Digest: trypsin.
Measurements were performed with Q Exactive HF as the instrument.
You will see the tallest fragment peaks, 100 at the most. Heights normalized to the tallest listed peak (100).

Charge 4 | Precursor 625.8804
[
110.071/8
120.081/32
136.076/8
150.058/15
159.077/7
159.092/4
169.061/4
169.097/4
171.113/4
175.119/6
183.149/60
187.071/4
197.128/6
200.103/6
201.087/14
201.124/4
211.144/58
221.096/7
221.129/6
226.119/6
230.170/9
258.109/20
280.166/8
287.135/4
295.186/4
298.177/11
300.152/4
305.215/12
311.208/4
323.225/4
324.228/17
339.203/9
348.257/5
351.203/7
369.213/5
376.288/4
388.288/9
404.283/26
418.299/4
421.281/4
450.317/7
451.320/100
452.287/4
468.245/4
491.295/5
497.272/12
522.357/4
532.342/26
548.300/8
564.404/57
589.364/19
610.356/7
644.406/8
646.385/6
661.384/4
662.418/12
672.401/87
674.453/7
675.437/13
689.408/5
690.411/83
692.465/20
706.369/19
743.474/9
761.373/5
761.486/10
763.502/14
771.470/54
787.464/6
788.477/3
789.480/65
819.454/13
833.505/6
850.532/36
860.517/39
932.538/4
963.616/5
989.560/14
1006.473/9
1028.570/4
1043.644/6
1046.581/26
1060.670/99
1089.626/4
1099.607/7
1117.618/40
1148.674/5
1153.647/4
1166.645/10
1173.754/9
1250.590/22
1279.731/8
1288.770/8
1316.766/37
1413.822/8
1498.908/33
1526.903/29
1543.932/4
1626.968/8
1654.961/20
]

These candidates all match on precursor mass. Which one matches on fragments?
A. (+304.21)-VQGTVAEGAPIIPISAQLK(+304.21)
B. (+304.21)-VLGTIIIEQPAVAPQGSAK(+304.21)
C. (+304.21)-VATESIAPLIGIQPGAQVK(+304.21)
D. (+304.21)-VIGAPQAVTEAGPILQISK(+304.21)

Which one? A, (+304.21)-VQGTVAEGAPIIPISAQLK(+304.21). Totals of matched b and y ions: 17 for A, 4 for B, 3 for C and 2 for D.

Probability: 0.99
Peaks accounted for: 451.32 is y1; 564.40 is y2; 692.47 is y3; 763.50 is y4; 850.53 is y5; 963.62 is y6; 1060.67 is y7; 1173.75 is y8; 404.28 is b1; 532.34 is b2; 589.36 is b3; 690.41 is b4; 789.48 is b5; 860.52 is b6; 989.56 is b7; 1046.58 is b8; 1117.62 is b9; 674.45 is y3-18; 675.44 is y3-17; 833.51 is y5-17; 1043.64 is y7-17; 672.40 is b4-18; 771.47 is b5-18; 1028.57 is b8-18; 1099.61 is b9-18; 376.29 is a1; 662.42 is a4; 761.49 is a5; 1089.63 is a9; 159.08 is internal-GT; 169.06 is internal-EG-18; 169.10 is internal-AP; 171.11 is internal-VA; 183.15 is internal-PI-28; 187.07 is internal-EG; 200.10 is internal-AQ; 201.09 is internal-AE; 201.12 is internal-TV; 211.14 is internal-PI; 226.12 is internal-GAP; 258.11 is internal-AEG; 280.17 is internal-PIS-18; 287.14 is internal-QGT; 298.18 is internal-PIS; 324.23 is internal-PII; 339.20 is internal-GAPI; 369.21 is internal-PISA; 421.28 is internal-PIIP; 497.27 is internal-PISAQ; 610.36 is internal-PISAQL; 305.22 is intact tag